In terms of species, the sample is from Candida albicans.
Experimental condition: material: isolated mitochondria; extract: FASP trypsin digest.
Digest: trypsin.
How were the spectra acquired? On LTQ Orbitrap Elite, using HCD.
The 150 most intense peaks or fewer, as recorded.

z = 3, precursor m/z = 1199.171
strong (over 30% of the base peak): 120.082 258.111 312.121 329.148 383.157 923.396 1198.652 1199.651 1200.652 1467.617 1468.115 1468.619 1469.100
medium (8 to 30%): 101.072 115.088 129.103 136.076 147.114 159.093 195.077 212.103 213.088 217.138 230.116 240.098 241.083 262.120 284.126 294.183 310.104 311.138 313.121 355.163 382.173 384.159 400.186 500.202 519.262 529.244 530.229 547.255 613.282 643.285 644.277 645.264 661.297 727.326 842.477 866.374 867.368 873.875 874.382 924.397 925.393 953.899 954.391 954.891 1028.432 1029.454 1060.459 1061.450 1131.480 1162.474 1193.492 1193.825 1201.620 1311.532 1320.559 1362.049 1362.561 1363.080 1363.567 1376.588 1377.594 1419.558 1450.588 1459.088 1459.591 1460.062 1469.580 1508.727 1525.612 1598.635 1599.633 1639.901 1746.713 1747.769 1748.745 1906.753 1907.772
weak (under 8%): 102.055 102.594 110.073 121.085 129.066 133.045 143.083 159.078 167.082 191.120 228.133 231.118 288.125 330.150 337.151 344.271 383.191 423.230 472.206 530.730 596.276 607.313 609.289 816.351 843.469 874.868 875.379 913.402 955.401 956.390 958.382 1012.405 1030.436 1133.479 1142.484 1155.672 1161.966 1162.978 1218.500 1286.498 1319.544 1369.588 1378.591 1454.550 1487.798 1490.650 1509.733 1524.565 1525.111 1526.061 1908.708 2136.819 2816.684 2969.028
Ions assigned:
- 147.114: y1 +K
- 294.183: y2 +F
- 423.230: y3 +E
- 609.289: y5 +GE
- 866.374: y7 +PC[Carbamidomethyl]
- 923.396: y8 +G
- 1060.459: y9 +H
- 1131.480: y10 +A
- 1319.544: y12 +GM
- 1376.588: y13 +G
- 1746.713: y16 +PC[Carbamidomethyl]L
- 873.875: y16++
- 1906.753: y17 +C[Carbamidomethyl]
- 953.899: y17++
- 1161.966: y20++ +N[Deamidated]WD
- 1218.500: y21++ +I
- 1311.532: y23++ +GE
- 1362.049: y24++ +T
- 1419.558: y25++ +D
- 1525.111: y27++ +NP
- 1598.635: y28++ +F
- 258.111: b2 +QE
- 329.148: b3 +A
- 400.186: b4 +A
- 547.255: b5 +F
- 661.297: b6 +N
- 129.103: y1-H2O
- 816.351: y15-H2O++
- 1459.088: y26-H2O++
- 240.098: b2-H2O
- 241.083: b2-NH3
- 311.138: b3-H2O
- 312.121: b3-NH3
- 382.173: b4-H2O
- 383.157: b4-NH3
- 529.244: b5-H2O
- 530.229: b5-NH3
- 643.285: b6-H2O
- 644.277: b6-NH3
- 1142.484: b11-H2O
- 101.072: a1
- 230.116: a2
- 519.262: a5
- 1193.492: precursor-NH3+++
- 115.088: internal-AA-CO
- 143.083: internal-AA
- 159.078: internal-TG
- 212.103: internal-NP
- 213.088: internal-PD
- 228.133: internal-LGG
- 262.120: internal-FN
- 500.202: internal-PDTGE
- 613.282: internal-PDTGEI
- 102.055: imm(E)
- 110.073: imm(H)
- 120.082: imm(F)
- 133.045: imm(C(cam))
- 159.093: imm(W)
- 121.085: imm(F) isotope
- 231.118: a2 isotope
- 313.121: b3-NH3 isotope
- 330.150: b3 isotope
- 384.159: b4-NH3 isotope
- 874.382: y16++ isotope
- 924.397: y8 isotope
- 925.393: y8 2nd isotope
- 1162.474: y20++ isotope
- 1162.978: y20++ 2nd isotope
- 1193.825: precursor-NH3+++ isotope
- 1362.561: y24++ isotope
- 1377.594: y13 isotope
- 1378.591: y13 2nd isotope
- 1459.591: y26-H2O++ isotope
- 1525.612: y27++ isotope
- 1907.772: y17 isotope
Proposed peptides:
  QEAAFNPDTGEIN[Deamidated]WDC[Carbamidomethyl]PC[Carbamidomethyl]LGGMAHGPC[Carbamidomethyl]GEEFK (strong)
Mods: deamidation on N13, carbamidomethylation on C16, carbamidomethylation on C18 and carbamidomethylation on C27
Elemental formula: C152H219N41O53S4
Monoisotopic mass: 3594.4585 Da
Explained intensity: 52%
Backbone bonds with an ion: 22 of 31
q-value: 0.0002
Protein match: Mitochondrial intermembrane space import and assembly protein 40 (MIA40, O94030)
Taxon: Candida albicans
Observed mass: 3594.491 Da